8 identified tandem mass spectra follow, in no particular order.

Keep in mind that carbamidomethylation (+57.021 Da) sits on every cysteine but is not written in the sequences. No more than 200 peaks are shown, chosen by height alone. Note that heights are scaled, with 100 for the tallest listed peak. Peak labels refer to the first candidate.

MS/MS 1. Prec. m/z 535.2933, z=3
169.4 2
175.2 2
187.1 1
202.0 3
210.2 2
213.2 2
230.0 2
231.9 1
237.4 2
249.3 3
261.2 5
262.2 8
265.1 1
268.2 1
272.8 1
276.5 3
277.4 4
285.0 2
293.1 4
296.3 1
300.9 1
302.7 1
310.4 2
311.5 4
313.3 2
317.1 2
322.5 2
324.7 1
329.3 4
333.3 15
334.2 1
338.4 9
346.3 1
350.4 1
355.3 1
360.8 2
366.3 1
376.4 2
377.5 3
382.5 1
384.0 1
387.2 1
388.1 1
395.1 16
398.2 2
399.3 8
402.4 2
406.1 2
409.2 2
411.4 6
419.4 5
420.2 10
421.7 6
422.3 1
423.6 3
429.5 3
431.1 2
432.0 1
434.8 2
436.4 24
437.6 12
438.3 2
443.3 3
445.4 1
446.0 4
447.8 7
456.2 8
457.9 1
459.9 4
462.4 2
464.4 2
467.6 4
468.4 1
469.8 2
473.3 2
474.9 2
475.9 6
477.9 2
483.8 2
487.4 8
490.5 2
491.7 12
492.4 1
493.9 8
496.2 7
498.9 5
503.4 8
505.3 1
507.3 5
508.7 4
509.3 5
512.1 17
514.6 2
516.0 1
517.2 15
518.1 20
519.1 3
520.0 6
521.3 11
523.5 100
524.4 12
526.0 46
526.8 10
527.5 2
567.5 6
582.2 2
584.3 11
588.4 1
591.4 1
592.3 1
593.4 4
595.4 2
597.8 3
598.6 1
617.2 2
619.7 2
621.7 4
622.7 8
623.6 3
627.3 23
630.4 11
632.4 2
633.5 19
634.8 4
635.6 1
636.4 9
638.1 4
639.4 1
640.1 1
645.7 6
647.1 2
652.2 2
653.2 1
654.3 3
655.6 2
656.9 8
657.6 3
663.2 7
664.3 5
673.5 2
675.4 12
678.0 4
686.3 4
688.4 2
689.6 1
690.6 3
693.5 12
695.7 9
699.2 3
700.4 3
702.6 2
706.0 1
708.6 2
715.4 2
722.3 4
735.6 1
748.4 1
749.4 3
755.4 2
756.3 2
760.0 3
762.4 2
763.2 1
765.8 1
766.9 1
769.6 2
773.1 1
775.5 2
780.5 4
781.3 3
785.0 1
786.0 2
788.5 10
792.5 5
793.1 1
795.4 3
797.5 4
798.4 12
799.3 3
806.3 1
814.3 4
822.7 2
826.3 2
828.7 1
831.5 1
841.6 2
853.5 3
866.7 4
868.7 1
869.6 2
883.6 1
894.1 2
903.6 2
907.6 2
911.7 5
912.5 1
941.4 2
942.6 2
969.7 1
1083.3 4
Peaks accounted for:
- y2 +SR, 262.2
- y3 +A, 333.3
- y4 +S, 420.2
- y5 +T, 521.3
- y7 +AT, 693.5
- b8, 798.4
- b9 +L, 911.7
- b10++ +A, 491.7
- b13++ +TTS, 636.4
- y7-H2O, 675.4
- b8 iso1, 799.3
- b9 iso1, 912.5
Candidates: {"VPVTTSNVLATTSASR": "99%"}
Matched intensity: 12%
Residues the ladder does not order: V1-V8, S15-R16

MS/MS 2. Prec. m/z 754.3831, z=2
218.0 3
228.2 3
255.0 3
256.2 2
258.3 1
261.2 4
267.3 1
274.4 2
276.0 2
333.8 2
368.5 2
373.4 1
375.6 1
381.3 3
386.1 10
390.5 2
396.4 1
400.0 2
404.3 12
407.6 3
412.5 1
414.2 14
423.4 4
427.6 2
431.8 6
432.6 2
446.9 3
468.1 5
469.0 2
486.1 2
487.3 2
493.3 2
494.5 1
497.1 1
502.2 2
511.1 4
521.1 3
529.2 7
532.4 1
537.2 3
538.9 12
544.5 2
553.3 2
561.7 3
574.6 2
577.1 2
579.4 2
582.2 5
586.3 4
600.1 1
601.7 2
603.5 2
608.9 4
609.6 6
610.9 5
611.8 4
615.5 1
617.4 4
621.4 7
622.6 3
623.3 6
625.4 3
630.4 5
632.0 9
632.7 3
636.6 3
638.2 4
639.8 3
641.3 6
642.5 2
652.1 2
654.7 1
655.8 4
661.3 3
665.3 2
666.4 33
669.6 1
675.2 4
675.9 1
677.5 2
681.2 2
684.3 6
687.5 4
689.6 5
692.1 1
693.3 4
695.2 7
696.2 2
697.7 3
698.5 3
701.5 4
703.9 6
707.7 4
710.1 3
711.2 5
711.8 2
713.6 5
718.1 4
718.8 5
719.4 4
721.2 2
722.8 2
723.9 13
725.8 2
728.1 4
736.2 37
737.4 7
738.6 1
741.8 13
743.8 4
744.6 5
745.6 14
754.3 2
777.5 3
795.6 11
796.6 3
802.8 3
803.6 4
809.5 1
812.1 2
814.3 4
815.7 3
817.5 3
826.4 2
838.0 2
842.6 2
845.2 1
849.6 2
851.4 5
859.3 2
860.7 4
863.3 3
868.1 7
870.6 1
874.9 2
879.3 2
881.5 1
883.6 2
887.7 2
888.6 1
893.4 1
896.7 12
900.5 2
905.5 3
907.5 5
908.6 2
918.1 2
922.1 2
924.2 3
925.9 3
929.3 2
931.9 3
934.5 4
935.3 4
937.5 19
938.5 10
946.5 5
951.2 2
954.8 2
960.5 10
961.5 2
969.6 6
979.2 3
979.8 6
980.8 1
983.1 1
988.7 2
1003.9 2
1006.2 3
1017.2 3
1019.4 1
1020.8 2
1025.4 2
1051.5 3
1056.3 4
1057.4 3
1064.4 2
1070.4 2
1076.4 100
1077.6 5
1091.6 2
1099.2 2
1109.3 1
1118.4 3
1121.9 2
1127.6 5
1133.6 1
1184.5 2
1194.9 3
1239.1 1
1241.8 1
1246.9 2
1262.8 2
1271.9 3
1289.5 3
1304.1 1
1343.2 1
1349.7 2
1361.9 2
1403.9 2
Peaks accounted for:
- y6, 795.6
- y9 +PAI, 1076.4
- y9++, 538.9
- y10++ +W, 632.0
- y11 +S, 1349.7
- b5, 529.2
- b10, 1127.6
- y11-H2O++, 666.4
- b4-H2O, 414.2
- b5-H2O, 511.1
- b6-H2O, 582.2
- a4, 404.3
- p-H2O++, 745.6
- y6 iso1, 796.6
Candidates: {"ASSWPAIWDLYAK": "99%"}
Matched intensity: 27%
Residues the ladder does not order: A1-S2, A6-I7, W8-L10, Y11-K13

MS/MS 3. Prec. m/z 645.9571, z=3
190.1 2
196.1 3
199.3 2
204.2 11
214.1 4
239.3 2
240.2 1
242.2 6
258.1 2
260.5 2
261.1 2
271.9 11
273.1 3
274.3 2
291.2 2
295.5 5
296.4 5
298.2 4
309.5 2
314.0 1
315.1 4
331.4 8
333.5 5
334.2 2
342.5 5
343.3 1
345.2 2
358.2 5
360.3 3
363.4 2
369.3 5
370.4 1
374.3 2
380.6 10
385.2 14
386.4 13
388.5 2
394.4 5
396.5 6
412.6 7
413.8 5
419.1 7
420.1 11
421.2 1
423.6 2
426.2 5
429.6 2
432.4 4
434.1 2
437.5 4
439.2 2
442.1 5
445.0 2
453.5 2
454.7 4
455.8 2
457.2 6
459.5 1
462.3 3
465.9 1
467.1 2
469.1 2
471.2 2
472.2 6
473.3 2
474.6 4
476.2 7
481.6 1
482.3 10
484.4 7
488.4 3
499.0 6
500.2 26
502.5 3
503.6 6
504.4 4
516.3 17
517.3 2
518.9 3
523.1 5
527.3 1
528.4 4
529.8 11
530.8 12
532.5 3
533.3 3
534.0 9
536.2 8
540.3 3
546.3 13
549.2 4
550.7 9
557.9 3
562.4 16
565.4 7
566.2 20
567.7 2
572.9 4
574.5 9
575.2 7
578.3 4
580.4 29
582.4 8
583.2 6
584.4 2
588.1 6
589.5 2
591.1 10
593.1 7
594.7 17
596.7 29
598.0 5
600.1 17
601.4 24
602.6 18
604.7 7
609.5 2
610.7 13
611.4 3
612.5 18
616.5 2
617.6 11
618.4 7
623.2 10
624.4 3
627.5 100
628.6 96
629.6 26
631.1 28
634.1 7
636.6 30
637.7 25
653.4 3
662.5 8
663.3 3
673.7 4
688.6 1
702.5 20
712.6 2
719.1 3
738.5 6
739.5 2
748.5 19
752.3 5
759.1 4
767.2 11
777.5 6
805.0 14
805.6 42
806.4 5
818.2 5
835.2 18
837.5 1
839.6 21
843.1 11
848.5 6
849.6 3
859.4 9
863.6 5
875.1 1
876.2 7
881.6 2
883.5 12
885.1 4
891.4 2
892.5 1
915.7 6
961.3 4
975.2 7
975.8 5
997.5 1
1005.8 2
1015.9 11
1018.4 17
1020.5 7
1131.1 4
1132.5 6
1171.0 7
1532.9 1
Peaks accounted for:
- y2 +GK, 204.2
- y5 +NED, 562.4
- y7 +GE, 748.5
- y8 +G, 805.6
- y12++, 580.4
- y14++ +ED, 702.5
- y17++ +AYQ, 883.5
- b3 +GIA, 242.2
- b5 +YQ, 533.3
- b6 +E, 662.5
- b7 +D, 777.5
- b10 +PSG, 1018.4
- b13++ +LGG, 623.2
- b5-NH3, 516.3
- b5-NH3 iso1, 517.3
Candidates: {"GIAYQEDPSGLGGENEDGK": "99%"}
Matched intensity: 15%
Residues the ladder does not order: G1-I2, Y4-Q5, P8-G10, N15-D17, G18-K19

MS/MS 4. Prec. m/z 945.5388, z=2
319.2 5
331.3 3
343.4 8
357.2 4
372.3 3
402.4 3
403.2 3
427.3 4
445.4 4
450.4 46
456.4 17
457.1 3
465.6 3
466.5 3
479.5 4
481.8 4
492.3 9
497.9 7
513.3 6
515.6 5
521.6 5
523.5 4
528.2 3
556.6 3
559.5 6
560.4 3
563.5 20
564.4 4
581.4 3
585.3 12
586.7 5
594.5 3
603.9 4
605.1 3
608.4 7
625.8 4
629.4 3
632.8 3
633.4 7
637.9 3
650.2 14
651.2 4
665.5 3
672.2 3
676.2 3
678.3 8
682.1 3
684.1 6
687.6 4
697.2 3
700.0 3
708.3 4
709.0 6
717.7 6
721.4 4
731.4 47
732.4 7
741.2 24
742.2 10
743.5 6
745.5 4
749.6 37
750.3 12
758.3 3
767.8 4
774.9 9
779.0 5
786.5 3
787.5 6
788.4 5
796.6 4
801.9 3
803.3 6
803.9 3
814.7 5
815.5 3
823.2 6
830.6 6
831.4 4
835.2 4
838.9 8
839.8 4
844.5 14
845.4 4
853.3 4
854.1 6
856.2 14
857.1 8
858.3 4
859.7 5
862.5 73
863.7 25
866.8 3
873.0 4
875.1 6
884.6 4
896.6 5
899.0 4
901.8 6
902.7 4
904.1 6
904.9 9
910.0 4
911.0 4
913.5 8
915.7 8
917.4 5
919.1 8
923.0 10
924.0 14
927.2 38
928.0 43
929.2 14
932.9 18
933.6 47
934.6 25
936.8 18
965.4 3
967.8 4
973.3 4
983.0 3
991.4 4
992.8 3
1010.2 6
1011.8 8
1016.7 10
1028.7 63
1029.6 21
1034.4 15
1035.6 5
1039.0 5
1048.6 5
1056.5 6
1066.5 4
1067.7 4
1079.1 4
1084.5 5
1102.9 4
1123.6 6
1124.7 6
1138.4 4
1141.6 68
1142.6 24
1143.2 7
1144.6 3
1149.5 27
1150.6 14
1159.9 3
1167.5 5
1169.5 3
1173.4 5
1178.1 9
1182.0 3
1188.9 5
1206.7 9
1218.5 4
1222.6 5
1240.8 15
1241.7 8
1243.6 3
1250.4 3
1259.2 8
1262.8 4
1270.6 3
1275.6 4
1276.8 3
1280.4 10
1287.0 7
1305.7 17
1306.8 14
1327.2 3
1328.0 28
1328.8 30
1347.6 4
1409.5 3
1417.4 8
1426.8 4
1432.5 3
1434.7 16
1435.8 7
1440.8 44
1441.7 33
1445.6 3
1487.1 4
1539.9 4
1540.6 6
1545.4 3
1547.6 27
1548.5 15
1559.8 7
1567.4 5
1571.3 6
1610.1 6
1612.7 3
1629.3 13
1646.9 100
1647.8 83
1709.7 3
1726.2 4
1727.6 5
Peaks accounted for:
- y3 +VPK, 343.4
- y4 +L, 456.4
- y5 +E, 585.3
- y10, 1028.7
- y11 +L, 1141.6
- y12 +V, 1240.8
- y13 +S, 1328.0
- y14 +I, 1440.8
- y15 +V, 1539.9
- y16++ +H, 838.9
- b5, 450.4
- b6 +I, 563.5
- b7 +S, 650.2
- b8 +V, 749.6
- b9 +L, 862.5
- b10 +A, 933.6
- b11 +T, 1034.4
- b12 +D, 1149.5
- b13 +G, 1206.7
- b14 +V, 1305.7
- b15 +E, 1434.7
- b16 +L, 1547.6
- b17 +V, 1646.9
- b8-H2O, 731.4
- b9-H2O, 844.5
- b11-H2O, 1016.7
- p-H2O++, 936.8
- b6 iso1, 564.4
- b7 iso1, 651.2
- b8-H2O iso1, 732.4
- b9-H2O iso1, 845.4
- b9 iso1, 863.7
- b10 iso1, 934.6
- y10 iso1, 1029.6
- y11 iso1, 1142.6
- b12 iso1, 1150.6
- y12 iso1, 1241.7
- b14 iso1, 1306.8
- b15 iso1, 1435.8
- y14 iso1, 1441.7
- b16 iso1, 1548.5
- b17 iso1, 1647.8
Candidates: {"AAAHVISVLATDGVELVPK": "99%"}
Matched intensity: 55%
Residues the ladder does not order: P18-K19

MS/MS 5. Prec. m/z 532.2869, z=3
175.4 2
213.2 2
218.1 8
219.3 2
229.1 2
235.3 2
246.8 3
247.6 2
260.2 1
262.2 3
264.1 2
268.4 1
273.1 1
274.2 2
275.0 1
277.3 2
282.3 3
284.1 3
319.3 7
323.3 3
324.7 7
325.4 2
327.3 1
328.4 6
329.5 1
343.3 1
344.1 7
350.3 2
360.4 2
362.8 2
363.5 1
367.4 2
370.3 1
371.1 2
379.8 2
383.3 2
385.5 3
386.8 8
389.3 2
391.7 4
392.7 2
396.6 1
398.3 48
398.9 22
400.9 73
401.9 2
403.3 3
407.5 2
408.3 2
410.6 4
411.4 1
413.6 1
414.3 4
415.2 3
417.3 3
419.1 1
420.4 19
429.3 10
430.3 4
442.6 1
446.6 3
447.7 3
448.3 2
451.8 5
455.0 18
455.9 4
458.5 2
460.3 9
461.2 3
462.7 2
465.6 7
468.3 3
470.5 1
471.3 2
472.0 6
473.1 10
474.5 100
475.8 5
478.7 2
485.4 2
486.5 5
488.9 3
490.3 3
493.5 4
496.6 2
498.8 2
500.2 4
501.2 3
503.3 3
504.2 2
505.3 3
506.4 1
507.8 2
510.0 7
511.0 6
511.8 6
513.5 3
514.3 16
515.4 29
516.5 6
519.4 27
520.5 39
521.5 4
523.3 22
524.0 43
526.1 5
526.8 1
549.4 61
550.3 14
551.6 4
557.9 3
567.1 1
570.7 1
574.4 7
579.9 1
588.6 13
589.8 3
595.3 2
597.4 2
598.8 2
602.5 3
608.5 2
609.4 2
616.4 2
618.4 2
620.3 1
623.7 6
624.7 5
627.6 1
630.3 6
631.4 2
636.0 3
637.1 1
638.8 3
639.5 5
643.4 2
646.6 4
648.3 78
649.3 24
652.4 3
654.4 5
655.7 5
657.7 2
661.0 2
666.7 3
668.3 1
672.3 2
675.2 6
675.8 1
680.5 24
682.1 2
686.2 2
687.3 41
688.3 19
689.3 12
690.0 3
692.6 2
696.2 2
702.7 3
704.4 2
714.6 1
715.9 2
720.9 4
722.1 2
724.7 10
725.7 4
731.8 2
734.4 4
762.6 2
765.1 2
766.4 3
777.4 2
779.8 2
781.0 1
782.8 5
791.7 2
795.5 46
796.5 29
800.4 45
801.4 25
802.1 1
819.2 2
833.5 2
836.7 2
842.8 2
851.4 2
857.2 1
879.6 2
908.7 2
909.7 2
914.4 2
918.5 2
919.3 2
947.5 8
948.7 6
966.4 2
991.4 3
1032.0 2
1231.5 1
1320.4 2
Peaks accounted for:
- y2 +AK, 218.1
- y3 +T, 319.3
- y4 +T, 420.4
- y5 +E, 549.4
- y6 +V, 648.3
- y7 +F, 795.5
- y7++, 398.3
- y8++ +L, 455.0
- b4, 519.4
- b5 +P, 616.4
- b6 +A, 687.3
- b7 +L, 800.4
- b7++, 400.9
- b8 +F, 947.5
- b8++, 474.5
- b9++ +V, 524.0
- b10++ +E, 588.6
- b12-H2O++, 680.5
- b13++ or y13-H2O++, 724.7
- y5 iso1, 550.3
- y6 iso1, 649.3
- b6 iso1, 688.3
- y7 iso1, 796.5
- b7 iso1, 801.4
- b8 iso1, 948.7
Candidates: {"KQDFPALFVETTAK": "99%"}
Matched intensity: 56%
Residues the ladder does not order: K1-F4, A13-K14

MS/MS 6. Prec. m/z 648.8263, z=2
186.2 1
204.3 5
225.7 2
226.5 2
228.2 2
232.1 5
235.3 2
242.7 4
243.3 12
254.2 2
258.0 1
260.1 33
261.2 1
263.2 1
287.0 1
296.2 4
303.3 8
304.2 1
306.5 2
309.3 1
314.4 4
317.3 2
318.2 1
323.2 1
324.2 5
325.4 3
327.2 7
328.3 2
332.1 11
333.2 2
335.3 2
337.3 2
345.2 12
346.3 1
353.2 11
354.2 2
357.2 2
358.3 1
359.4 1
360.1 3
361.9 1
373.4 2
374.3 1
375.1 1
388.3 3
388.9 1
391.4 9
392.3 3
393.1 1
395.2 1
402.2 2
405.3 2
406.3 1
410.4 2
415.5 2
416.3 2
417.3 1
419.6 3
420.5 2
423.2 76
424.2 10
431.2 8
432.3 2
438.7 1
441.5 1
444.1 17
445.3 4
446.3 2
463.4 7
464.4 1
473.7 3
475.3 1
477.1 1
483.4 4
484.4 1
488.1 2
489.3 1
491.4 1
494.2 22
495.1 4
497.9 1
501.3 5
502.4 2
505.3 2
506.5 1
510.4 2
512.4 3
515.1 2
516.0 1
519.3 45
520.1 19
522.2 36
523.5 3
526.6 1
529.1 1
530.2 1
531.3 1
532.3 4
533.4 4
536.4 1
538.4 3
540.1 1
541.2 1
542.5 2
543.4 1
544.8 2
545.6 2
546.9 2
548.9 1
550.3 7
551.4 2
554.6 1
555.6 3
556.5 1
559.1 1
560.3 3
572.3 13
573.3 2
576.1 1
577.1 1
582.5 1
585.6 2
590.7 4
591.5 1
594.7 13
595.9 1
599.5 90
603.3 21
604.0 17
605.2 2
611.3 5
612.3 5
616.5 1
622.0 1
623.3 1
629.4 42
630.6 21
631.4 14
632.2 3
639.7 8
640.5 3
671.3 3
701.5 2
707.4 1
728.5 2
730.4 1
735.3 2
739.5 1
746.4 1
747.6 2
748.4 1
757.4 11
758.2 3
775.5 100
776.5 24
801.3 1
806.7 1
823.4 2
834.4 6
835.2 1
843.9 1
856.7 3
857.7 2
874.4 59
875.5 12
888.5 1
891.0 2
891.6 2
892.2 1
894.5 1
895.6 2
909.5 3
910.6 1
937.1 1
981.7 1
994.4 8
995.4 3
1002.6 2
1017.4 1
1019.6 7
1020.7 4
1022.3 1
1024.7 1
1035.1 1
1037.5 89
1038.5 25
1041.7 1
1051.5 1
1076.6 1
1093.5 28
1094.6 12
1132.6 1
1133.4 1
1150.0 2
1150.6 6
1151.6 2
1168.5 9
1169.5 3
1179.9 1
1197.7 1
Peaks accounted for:
- y3 +VGK, 303.3
- y4 +C, 463.4
- y5 +S, 550.3
- y7 +KP, 775.5
- y8 +V, 874.4
- y9 +Y, 1037.5
- y9++, 519.3
- y10++ +C, 599.5
- b2 +VC, 260.1
- b3 +Y, 423.2
- b4 +V, 522.2
- b7 +KPS, 834.4
- b8 +C, 994.4
- b9 +V, 1093.5
- b10 +G, 1150.6
- y5-H2O, 532.3
- y7-H2O, 757.4
- y9-H2O, 1019.6
- a2, 232.1
- a4, 494.2
- b3 iso1, 424.2
- y4 iso1, 464.4
- y5 iso1, 551.4
- y7 iso1, 776.5
- b7 iso1, 835.2
- y8 iso1, 875.5
- b8 iso1, 995.4
- y9-H2O iso1, 1020.7
- y9 iso1, 1038.5
- b9 iso1, 1094.6
- b10 iso1, 1151.6
Candidates: {"VCYVKPSCVGK": "99%"}
Matched intensity: 58%
Residues the ladder does not order: K5-P6

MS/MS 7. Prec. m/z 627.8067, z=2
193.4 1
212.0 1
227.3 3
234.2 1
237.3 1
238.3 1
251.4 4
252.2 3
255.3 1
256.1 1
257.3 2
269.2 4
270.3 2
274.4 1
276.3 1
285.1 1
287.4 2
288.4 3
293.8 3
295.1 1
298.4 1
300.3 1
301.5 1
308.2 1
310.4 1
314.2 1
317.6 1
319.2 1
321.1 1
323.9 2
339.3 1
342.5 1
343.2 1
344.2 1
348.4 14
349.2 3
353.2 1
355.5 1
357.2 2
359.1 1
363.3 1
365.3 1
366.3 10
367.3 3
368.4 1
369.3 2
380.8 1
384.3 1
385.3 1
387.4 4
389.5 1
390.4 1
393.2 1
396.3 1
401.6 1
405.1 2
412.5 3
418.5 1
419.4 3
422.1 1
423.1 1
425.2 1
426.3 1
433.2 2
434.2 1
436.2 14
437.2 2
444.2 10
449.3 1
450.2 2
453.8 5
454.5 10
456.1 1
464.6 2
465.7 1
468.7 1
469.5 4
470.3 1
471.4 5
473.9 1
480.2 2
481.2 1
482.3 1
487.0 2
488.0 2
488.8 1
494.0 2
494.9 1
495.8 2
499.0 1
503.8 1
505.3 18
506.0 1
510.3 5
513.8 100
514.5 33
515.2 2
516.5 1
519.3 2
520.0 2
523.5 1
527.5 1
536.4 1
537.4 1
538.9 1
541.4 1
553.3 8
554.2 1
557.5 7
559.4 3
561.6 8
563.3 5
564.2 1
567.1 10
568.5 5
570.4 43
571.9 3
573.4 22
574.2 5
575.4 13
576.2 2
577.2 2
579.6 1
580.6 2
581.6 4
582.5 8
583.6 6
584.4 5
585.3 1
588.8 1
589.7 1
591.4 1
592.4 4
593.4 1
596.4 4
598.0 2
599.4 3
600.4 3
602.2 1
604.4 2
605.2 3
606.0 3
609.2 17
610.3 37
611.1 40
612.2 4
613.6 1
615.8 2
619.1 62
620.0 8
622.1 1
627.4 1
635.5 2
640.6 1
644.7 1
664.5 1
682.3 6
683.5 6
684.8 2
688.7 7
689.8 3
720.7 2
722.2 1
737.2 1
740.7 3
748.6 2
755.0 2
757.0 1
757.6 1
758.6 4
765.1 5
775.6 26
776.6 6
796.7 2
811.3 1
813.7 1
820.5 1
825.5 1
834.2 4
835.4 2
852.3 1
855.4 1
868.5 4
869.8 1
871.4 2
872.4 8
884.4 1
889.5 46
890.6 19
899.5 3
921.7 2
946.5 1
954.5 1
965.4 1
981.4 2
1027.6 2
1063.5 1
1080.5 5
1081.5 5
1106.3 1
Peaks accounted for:
- y3 +IVR, 387.4
- y5 +GE, 573.4
- y7 +SD, 775.6
- y8 +N, 889.5
- y9++ +H, 513.8
- y10++ +I, 570.4
- b3 +DIH, 366.3
- b4 +N, 480.2
- b6 +SD, 682.3
- b8 +GE, 868.5
- b10 +IV, 1080.5
- y2-NH3, 257.3
- y7-NH3, 758.6
- y8-H2O++, 436.2
- y10-H2O++, 561.6
- b3-H2O, 348.4
- p-H2O++, 619.1
- b3 iso1, 367.3
- y5 iso1, 574.2
- y7 iso1, 776.6
- y8 iso1, 890.6
Candidates: {"DIHNSDGEIVR": "99%"}
Matched intensity: 44%
Residues the ladder does not order: S5-D6, G7-E8, I9-V10

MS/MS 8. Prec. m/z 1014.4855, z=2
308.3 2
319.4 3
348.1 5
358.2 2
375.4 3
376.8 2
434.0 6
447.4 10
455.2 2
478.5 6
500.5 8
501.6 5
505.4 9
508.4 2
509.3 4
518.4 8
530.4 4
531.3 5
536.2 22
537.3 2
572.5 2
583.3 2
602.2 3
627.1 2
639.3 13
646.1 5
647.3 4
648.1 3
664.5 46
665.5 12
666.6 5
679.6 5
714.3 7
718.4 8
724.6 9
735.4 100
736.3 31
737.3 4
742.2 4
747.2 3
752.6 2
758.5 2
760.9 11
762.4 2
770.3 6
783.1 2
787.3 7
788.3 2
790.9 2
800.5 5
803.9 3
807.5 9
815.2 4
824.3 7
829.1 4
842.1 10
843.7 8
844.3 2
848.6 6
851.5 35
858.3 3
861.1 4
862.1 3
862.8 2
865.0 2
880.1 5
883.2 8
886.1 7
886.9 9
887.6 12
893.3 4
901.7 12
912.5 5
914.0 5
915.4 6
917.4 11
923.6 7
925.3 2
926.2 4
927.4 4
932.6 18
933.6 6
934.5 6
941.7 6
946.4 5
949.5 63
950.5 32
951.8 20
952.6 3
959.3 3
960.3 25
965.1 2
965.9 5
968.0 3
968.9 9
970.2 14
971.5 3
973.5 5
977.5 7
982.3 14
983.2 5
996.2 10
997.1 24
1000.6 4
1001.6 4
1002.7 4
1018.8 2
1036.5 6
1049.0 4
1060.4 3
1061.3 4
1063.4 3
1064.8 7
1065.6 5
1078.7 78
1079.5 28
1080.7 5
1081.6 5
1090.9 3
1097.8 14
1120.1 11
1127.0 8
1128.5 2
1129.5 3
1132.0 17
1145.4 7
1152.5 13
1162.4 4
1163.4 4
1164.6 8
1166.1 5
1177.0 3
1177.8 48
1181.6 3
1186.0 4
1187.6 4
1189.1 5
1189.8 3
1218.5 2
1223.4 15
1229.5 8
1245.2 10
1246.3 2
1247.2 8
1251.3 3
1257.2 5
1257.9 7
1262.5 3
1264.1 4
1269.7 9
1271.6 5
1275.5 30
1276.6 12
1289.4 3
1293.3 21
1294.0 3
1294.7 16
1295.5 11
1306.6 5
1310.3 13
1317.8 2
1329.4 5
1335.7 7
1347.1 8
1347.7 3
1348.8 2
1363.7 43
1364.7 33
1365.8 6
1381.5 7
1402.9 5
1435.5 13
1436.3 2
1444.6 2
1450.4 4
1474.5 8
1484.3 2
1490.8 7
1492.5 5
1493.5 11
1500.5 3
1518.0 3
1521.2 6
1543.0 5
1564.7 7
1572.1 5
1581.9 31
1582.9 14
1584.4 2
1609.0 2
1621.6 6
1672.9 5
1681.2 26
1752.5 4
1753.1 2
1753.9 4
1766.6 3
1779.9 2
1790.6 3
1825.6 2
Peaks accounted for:
- y4, 536.2
- y5 +Q, 664.5
- y6 +A, 735.4
- y7 +I, 848.6
- y8 +T, 949.5
- y9 +E, 1078.7
- y10 +V, 1177.8
- y11 +W, 1363.7
- y13 +M[+15.9949]A, 1581.9
- b3 +M[+15.9949]SL, 348.1
- b4 +V, 447.4
- b7 +M[+15.9949]AW, 851.5
- y4-H2O, 518.4
- b8-H2O or y8-NH3, 932.6
- y4 iso1, 537.3
- y6 iso1, 736.3
- y13 iso1, 1582.9
Candidates: {"M[+15.9949]SLVM[+15.9949]AWVETIAQEMTR": "99%"}
Matched intensity: 32%
Residues the ladder does not order: M1-L3, M5-A6, E14-R17

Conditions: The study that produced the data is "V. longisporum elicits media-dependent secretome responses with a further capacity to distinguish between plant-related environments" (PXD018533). Biological source: Verticillium longisporum. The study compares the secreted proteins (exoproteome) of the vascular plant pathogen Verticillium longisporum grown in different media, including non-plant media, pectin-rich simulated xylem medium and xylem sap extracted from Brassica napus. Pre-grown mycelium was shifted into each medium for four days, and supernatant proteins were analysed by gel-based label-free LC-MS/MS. Supernatant proteins precipitated with TCA/acetone, separated by 12% SDS-PAGE, lanes cut into ten slices, in-gel trypsin digestion; C18 PepMap nano-LC with LTQ Velos Pro MS/MS; Proteome Discoverer Sequest/Mascot search, spectral counting. Sample conditions: strain: Vl43; material: culture supernatant (exoproteome); medium: simulated xylem medium; time: 4 days in test medium after 4 days pre-culture. The proteins had been digested by trypsin. Fragmentation: CID; instrument: LTQ Orbitrap Velos. Expect fragment mass errors of up to 0.5 m/z.